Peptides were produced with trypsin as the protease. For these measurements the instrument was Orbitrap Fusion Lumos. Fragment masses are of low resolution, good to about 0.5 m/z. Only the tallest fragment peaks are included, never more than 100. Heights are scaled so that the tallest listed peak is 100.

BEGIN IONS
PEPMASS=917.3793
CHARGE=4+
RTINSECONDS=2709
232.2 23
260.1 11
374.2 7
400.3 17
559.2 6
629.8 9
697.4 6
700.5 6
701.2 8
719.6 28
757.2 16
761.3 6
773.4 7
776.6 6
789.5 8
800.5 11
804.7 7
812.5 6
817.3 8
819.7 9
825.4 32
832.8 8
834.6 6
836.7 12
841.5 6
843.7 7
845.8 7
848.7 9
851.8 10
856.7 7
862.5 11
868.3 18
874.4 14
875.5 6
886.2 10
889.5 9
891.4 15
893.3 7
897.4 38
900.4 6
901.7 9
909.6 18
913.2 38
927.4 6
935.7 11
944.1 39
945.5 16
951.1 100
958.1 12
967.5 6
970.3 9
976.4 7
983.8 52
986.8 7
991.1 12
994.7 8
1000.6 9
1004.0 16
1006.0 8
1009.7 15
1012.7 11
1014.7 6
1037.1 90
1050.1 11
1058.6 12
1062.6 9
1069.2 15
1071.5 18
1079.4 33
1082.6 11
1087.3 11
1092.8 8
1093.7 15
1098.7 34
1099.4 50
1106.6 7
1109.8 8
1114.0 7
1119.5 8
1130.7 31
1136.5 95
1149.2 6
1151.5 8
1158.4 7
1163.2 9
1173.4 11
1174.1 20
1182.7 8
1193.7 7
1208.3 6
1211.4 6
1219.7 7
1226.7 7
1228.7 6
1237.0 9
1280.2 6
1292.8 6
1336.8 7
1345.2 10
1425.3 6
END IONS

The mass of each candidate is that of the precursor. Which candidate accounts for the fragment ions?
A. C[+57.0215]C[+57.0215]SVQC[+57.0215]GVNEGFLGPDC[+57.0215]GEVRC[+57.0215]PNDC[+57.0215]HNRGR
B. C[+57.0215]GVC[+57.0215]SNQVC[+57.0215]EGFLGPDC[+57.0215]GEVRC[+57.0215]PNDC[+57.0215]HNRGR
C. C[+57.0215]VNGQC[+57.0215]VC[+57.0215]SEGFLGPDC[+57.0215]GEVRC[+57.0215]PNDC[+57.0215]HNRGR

C[+57.0215]VNGQC[+57.0215]VC[+57.0215]SEGFLGPDC[+57.0215]GEVRC[+57.0215]PNDC[+57.0215]HNRGR, choice C. Ion matches (b and y): 16 for A, 13 for B and 24 for C.

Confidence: 99%
Fragment annotation: y2 (232.2), y6²⁺ (400.3), y15²⁺ (944.1), y15³⁺ (629.8), y17²⁺ (1050.1), y18³⁺ (719.6), y19³⁺ (757.2), y21²⁺ (1237.0), y21³⁺ (825.4), y22³⁺ (868.3), y23²⁺ (1345.2), y24²⁺ (1425.3), y25³⁺ (983.8), y26³⁺ (1037.1), y27³⁺ (1079.4), y28³⁺ (1098.7), y29³⁺ (1136.5), b2 (260.1), b3 (374.2), b5 (559.2), b6-H2O (701.2), y23³⁺ or y7-NH3 (897.4), parent-H2O⁴⁺ (913.2)